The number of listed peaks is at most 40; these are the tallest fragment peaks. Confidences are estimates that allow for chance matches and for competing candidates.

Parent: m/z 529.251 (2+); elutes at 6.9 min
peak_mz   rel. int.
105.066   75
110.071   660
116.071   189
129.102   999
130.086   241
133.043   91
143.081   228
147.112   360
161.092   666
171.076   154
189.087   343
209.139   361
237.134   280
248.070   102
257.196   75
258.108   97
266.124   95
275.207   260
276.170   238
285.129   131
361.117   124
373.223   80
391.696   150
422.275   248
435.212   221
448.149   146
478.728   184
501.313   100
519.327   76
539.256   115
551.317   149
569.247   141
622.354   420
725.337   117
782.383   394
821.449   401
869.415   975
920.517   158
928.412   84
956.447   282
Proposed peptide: TSSC(+57.02)AEFKK
Estimated confidence: 99%
Modified residues: carbamidomethylation on C4 | Backbone bonds with an ion: 8 of 8 | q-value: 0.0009 | Protein match: Hematopoietic progenitor cell antigen CD34 (CD34, P28906) | Location: 196-204 | Neutral mass: 1056.487 Da | Order not fixed by the main ion series: none
Fragment assignments: 147.11 [y(1)], 275.21 [y(2)], 422.28 [y(3)], 551.32 [y(4)], 622.35 [y(5)], 782.38 [y(6)], 391.70 [y(6)(2+)], 869.42 [y(7)], 435.21 [y(7)(2+)], 956.45 [y(8)], 478.73 [y(8)(2+)], 189.09 [b(2)], 129.10 [y(1)-18], 130.09 [y(1)-17], 257.20 [y(2)-18], 171.08 [b(2)-18], 258.11 [b(3)-18], 161.09 [a(2)], 248.07 [int SC(+57.02)], 276.17 [int FK], 361.12 [int C(+57.02)AE], 448.15 [int SC(+57.02)AE], 133.04 [immonium C(cam)]

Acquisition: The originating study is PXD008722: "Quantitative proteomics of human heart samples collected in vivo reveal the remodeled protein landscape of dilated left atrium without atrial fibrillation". Sample species: Homo sapiens. Sample conditions: material: right atrium biopsy; clinical group: mitral valve regurgitation; fraction: 11. The peptides come from proteins digested with trypsin. Instrument = Q Exactive; fragmentation = HCD.